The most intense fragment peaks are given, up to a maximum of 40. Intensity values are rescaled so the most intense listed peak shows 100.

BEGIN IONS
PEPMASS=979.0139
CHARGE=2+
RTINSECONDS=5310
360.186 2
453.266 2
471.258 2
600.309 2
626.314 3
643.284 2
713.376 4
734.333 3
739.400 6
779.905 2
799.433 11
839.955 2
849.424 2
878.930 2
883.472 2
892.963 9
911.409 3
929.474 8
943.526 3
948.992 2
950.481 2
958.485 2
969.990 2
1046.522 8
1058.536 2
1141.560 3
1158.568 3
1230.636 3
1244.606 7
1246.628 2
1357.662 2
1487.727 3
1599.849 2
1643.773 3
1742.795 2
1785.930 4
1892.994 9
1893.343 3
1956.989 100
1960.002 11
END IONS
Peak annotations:
* 799.433 = y7
* 1244.606 = y12
* 1599.849 = y15
* 471.258 = b4
* 600.309 = b5
* 713.376 = b6
* 1158.568 = b11
* 969.990 = p-H2O^2+
* 1956.989 = p
Peptide matches: {"M(+15.99)PLLELGGETTPPLSTER": 0.90}
Formula: C84H141N21O30S; Theoretical neutral mass: 1955.9874 Da; Mass error: +13.2 ppm; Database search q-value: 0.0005; Protein match: Beta/gamma crystallin domain-containing protein 1 (CRYBG1, Q9Y4K1); Species: Homo sapiens; Order not shown by the fragments: M1-L3, G7-T11, P12-R18

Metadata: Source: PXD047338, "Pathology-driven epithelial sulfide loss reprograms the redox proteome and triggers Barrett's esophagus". organism=Homo sapiens. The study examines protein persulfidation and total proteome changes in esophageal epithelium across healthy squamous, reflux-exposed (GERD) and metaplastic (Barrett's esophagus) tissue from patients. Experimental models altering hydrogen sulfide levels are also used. For digestion, trypsin was used. Instrument = timsTOF Pro 2.